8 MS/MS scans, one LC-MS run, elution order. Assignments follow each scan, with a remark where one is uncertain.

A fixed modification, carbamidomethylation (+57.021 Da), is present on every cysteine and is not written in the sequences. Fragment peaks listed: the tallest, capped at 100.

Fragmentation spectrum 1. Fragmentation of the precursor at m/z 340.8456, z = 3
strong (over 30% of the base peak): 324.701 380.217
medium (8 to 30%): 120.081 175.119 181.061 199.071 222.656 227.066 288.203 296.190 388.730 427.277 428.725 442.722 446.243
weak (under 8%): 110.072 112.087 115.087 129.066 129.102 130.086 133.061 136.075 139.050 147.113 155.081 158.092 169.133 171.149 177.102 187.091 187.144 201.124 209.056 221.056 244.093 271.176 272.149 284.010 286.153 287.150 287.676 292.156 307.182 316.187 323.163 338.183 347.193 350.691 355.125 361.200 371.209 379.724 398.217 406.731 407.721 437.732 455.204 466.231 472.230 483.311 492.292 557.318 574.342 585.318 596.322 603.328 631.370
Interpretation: EDQGFRLR, probability 0.99
Formula: C43H69N15O14 | Monoisotopic mass: 1019.5148 Da | Bonds covered: 7 of 7
Fragment ions:
112.087  R-NH3 immonium
120.081  F immonium
158.092  y1-NH3
175.119  y1
222.656  y3(2+)
227.066  b2-H2O
244.093  int DQ
271.176  y2-NH3
287.676  y4-NH3(2+)
288.203  y2
296.190  y4(2+)
316.187  y5-NH3(2+)
324.701  y5(2+)
355.125  b3-H2O
361.200  int GFR
380.217  y6-NH3(2+)
388.730  y6(2+)
427.277  y3-NH3
437.732  y7-NH3(2+)
446.243  y7(2+)
574.342  y4-NH3
631.370  y5-NH3

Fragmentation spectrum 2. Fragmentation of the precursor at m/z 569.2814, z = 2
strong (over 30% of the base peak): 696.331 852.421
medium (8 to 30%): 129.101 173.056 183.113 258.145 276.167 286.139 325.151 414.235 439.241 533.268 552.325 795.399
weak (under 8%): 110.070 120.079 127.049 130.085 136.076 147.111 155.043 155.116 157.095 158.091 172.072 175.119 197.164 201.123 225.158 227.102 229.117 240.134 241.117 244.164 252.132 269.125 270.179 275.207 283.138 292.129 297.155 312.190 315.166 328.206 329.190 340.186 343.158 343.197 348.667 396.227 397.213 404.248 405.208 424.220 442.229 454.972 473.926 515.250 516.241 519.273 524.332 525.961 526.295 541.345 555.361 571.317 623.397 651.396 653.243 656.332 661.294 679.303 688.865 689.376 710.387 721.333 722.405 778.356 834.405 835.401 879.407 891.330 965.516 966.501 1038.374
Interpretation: GN[+0.9840]LGVYQETR, probability 0.99
Formula: C48H76N14O18 | Monoisotopic mass: 1136.5462 Da | Bonds covered: 8 of 9
Fragment ions:
129.101  int GV-CO
136.076  Y immonium
155.043  b2-H2O
157.095  int GV
158.091  y1-NH3
173.056  b2
175.119  y1
201.123  int N[+0.9840]L-CO
229.117  int N[+0.9840]L
258.145  a3
270.179  int LGV
276.167  y2
286.139  b3
292.129  int YQ
315.166  a4
325.151  b4-H2O
343.158  b4
348.667  y5(2+)
405.208  y3
414.235  a5
424.220  b5-H2O
442.229  b5
516.241  y4-NH3
533.268  y4
679.303  y5-NH3
696.331  y5
795.399  y6
834.405  y7-H2O
835.401  y7-NH3
852.421  y7

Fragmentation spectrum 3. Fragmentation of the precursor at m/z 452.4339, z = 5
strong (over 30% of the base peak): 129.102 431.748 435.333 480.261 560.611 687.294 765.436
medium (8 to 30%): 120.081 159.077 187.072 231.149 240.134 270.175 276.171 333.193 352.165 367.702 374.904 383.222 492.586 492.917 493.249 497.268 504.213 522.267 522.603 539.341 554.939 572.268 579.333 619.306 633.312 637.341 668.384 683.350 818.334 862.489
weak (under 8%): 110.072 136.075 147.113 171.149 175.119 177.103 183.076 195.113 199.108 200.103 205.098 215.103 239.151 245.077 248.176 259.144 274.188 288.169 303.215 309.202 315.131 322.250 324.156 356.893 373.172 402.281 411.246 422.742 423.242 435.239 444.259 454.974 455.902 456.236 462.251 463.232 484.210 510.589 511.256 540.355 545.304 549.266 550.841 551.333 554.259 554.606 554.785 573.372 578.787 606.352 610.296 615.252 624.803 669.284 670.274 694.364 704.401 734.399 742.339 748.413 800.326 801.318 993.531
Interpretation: KFGFVDAQKEDMPPEHVRK, probability 0.99
Formula: C101H156N28O29S | Monoisotopic mass: 2257.1314 Da | Bonds covered: 16 of 18
Fragment ions:
110.072  H immonium
120.081  F immonium
129.102  y1-H2O
147.113  y1
159.077  int DA-CO
177.103  int FG-CO
187.072  int DA
195.113  int PP
200.103  int AQ
205.098  int FG
215.103  int VD
245.077  int ED
248.176  a2
259.144  b2-NH3
270.175  y4(2+)
276.171  b2
288.169  y7(3+)
303.215  y2
315.131  int DAQ
324.156  int PPE
333.193  b3
352.165  int FGF
373.172  int KED
383.222  y6(2+)
402.281  y3
422.742  y7-H2O(2+)
423.242  y7-H2O(2+) M+1
431.748  y7(2+)
455.902  y11(3+)
456.236  y11(3+) M+1
462.251  b4-H2O
463.232  b4-NH3
480.261  b4
497.268  y8(2+)
504.213  int KEDM
522.267  y13(3+)
522.603  y13(3+) M+1
539.341  y4
551.333  a5
554.785  y9(2+)
560.611  y14(3+)
579.333  b5
610.296  y10-H2O(2+)
619.306  y10(2+)
624.803  b11-NH3(2+)
633.312  b11(2+)
668.384  y5
683.350  y11(2+)
748.413  y6-NH3
765.436  y6
862.489  y7
993.531  y8

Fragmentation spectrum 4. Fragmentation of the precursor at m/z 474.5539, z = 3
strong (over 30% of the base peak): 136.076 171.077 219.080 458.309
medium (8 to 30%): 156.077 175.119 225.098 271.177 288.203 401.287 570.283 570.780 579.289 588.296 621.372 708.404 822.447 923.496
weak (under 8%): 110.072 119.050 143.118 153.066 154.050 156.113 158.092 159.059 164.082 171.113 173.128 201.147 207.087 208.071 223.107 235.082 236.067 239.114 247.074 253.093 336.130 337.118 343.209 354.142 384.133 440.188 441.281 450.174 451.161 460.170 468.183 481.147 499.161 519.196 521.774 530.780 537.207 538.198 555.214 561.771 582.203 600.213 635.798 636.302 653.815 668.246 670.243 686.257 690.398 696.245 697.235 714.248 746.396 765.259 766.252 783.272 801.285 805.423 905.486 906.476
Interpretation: DMN[+0.9840]HTNSYGIIR, probability 0.99
Formula: C59H92N18O21S | Monoisotopic mass: 1420.6405 Da | Bonds covered: 11 of 11
Fragment ions:
110.072  H immonium
136.076  Y immonium
143.118  int GI-CO
158.092  y1-NH3
171.113  int GI
175.119  y1
201.147  y3(2+)
219.080  a2
225.098  int N[+0.9840]H-CO
239.114  int HT
247.074  b2
253.093  int N[+0.9840]H
271.177  y2-NH3
288.203  y2
336.130  int N[+0.9840]HT-H2O
354.142  int N[+0.9840]HT
384.133  int MN[+0.9840]H
401.287  y3
440.188  int HTNS
441.281  y4-NH3
458.309  y4
468.183  int N[+0.9840]HTN
481.147  b4-H2O
499.161  b4
521.774  y9-H2O(2+)
530.780  y9(2+)
579.289  y10-H2O(2+)
582.203  b5-H2O
588.296  y10(2+)
600.213  b5
621.372  y5
653.815  y11(2+)
686.257  a6
690.398  y6-H2O
696.245  b6-H2O
708.404  y6
714.248  b6
783.272  b7-H2O
801.285  b7
805.423  y7-NH3
822.447  y7
905.486  y8-H2O
906.476  y8-NH3
923.496  y8

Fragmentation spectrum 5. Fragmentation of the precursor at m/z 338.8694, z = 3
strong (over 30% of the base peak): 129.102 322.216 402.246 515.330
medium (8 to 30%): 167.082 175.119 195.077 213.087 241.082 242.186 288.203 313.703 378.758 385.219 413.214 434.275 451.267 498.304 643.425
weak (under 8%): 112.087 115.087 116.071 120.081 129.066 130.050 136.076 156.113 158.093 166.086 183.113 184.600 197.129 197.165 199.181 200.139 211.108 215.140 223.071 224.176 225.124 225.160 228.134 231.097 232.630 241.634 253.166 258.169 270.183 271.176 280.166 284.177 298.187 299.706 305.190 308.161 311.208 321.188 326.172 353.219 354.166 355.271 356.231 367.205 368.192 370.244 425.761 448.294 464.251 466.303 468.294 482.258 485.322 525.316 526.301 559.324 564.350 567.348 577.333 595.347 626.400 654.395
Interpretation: EELKLNIR, probability 0.99
Formula: C44H79N13O14 | Monoisotopic mass: 1013.5869 Da | Bonds covered: 6 of 7
Fragment ions:
112.087  R-NH3 immonium
158.093  y1-NH3
175.119  y1
200.139  int LN-CO
228.134  int LN
231.097  a2
241.082  b2-H2O
241.634  b4-H2O(2+)
242.186  int LK
258.169  y4(2+)
271.176  y2-NH3
288.203  y2
313.703  y5-NH3(2+)
322.216  y5(2+)
354.166  b3-H2O
355.271  int LKL
356.231  int KLN
370.244  y6-NH3(2+)
378.758  y6(2+)
385.219  y3-NH3
402.246  y3
434.275  y7-H2O(2+)
482.258  b4-H2O
498.304  y4-NH3
515.330  y4
595.347  b5-H2O
626.400  y5-NH3
643.425  y5

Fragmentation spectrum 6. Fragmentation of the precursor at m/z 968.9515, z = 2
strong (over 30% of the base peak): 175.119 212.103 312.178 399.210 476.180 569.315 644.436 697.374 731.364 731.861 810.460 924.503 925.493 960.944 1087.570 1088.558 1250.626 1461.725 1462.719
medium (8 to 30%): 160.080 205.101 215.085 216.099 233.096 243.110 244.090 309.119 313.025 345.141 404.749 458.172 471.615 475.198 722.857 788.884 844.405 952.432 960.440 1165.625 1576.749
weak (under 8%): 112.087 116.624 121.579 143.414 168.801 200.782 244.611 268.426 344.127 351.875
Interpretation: MTQN[+0.9840]PNYYNLQGISHR, probability 0.55; or MTQNPN[+0.9840]YYNLQGISHR, probability 0.40
The site of the modification is ambiguous.
Fragment ions, assuming the first:
112.087  R-NH3 immonium
175.119  y1
205.101  a2
212.103  int PN
215.085  b2-H2O
233.096  b2
312.178  y2
344.127  b3-NH3
345.141  int TQN[+0.9840]
399.210  y3
458.172  b4-H2O
476.180  b4
569.315  y5
697.374  y6
722.857  y12-NH3(2+)
731.364  y12(2+)
731.861  y12(2+) M+1
788.884  y13(2+)
810.460  y7
924.503  y8
960.440  precursor-NH3(2+)
960.944  precursor-NH3(2+) M+1
1087.570  y9
1250.626  y10
1461.725  y12
1462.719  y12 M+1
1576.749  y13

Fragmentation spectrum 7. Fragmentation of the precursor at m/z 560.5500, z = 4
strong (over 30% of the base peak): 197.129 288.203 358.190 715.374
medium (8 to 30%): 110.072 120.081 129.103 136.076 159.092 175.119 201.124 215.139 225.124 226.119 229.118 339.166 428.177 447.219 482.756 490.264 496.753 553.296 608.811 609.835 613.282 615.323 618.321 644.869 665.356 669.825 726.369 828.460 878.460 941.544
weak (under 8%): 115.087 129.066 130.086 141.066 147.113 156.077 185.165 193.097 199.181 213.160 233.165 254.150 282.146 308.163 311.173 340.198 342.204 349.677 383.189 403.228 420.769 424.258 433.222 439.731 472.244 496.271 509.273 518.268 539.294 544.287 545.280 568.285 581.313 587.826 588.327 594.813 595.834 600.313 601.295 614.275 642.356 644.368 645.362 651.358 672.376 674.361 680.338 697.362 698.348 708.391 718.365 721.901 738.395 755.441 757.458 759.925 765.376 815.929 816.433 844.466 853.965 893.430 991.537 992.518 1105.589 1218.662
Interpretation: ELGGLGMLSM[+15.9949]GHVLIPQSDLR, probability 0.55; or ELGGLGM[+15.9949]LSMGHVLIPQSDLR, probability 0.35
The site of the modification is ambiguous.
Fragment ions, assuming the first:
110.072  H immonium
175.119  y1
185.165  int VL-CO
201.124  int LS
213.160  int VL
215.139  a2
225.124  b2-H2O
226.119  int PQ
229.118  int DL
282.146  b3-H2O
288.203  y2
339.166  b4-H2O
349.677  y6-NH3(2+)
358.190  y6(2+)
403.228  y3
428.177  int PQSD
490.264  y4
509.273  b6-H2O
600.313  y5-H2O
601.295  y5-NH3
618.321  y5
697.362  y6-H2O
698.348  y6-NH3
715.374  y6
726.369  y13-NH3(2+)
828.460  y7
941.544  y8

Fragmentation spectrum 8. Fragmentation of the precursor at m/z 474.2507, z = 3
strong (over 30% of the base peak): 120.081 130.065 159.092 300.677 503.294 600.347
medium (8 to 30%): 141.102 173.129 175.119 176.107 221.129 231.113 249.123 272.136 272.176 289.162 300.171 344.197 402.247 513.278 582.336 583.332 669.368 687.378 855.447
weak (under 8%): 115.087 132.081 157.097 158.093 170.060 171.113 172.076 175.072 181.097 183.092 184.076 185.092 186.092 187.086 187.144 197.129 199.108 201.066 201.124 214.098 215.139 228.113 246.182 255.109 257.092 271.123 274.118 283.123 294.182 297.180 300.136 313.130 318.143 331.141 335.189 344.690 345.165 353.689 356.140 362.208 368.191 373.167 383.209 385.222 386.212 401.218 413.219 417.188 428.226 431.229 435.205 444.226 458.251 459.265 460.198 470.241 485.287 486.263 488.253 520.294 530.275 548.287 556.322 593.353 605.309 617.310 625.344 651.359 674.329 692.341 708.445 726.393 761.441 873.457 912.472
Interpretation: FTLWWSPTINR, probability 0.99
Formula: C69H97N17O16 | Monoisotopic mass: 1419.7299 Da | Bonds covered: 9 of 10
Fragment ions:
120.081  F immonium
157.097  int SP-CO
158.093  y1-NH3
159.092  W immonium
171.113  int PT-CO
175.119  y1
181.097  int PT-H2O
185.092  int SP
187.144  int TL-CO
197.129  int TL-H2O
199.108  int PT
215.139  int TL
221.129  a2
231.113  b2-H2O
249.123  b2
272.136  y2-NH3
272.176  int LW-CO
274.118  int WS
289.162  y2
300.171  int LW
300.677  y5(2+)
335.189  y6-H2O(2+)
344.197  y6(2+)
362.208  b3
373.167  int WW
383.209  int TLW-H2O
385.222  y3-NH3
401.218  int TLW
402.247  y3
428.226  y7-H2O(2+)
460.198  int WWS
485.287  y4-H2O
486.263  y4-NH3
503.294  y4
520.294  a4
530.275  y8(2+)
548.287  b4
582.336  y5-H2O
600.347  y5
669.368  y6-H2O
687.378  y6
855.447  y7-H2O
873.457  y7

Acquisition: Derived from Homo sapiens. Proteolysis was carried out with trypsin. Fragmentation was done with HCD.